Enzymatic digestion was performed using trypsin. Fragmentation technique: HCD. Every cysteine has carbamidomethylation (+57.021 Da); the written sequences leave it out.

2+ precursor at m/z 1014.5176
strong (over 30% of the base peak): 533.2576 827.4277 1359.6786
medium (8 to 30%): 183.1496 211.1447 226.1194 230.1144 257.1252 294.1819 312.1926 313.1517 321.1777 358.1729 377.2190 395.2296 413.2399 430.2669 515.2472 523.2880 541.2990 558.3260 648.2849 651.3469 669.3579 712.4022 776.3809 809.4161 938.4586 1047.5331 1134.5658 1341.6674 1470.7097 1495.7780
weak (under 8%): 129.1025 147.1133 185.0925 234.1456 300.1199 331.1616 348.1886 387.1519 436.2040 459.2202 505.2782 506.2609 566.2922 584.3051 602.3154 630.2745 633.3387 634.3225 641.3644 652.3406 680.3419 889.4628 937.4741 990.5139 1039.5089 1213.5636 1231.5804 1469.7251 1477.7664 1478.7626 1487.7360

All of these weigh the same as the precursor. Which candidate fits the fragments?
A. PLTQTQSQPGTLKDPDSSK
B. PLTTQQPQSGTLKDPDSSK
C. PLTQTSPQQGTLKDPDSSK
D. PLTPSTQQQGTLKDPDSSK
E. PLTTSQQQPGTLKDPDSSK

Option B, PLTTQQPQSGTLKDPDSSK.

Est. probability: 0.99
Ions assigned: y_5 533.26 | y_13 1359.68 | b_3 312.19 | b_6 669.36 | a_2 183.15 | y_3 321.18 | b_2 211.14 | y_6 648.28 | b_14 1495.78 | b_4-H2O 395.23 | y_7 776.38 | b_5 541.30 | y_14-NH3 1470.71 | y_11 1134.57 | b_4 413.24 | b_5-H2O 523.29 | TQ internal 230.11 | PQS internal 313.15 | y_13-H2O 1341.67 | QQ internal 257.13 | b_6-H2O 651.35 | y_10 1047.53 | TQQ internal 358.17 | b_3-H2O 294.18 | QP internal 226.12 | y_5-H2O 515.25 | TTQQ internal 459.22 | y_8 889.46 | y_1-H2O 129.10 | y_14-H2O 1469.73 | y_2 234.15 | PQSGTL internal 584.31 | TTQ internal 331.16 | y_4 436.20 | PDS internal 300.12 | y_13++ 680.34 | a_6 641.36 | y_6-H2O 630.27 | PDSS internal 387.15 | b_14-NH3 1478.76 | y_1 147.11 | y_14 1487.74 | b_14-H2O 1477.77 | y_9 990.51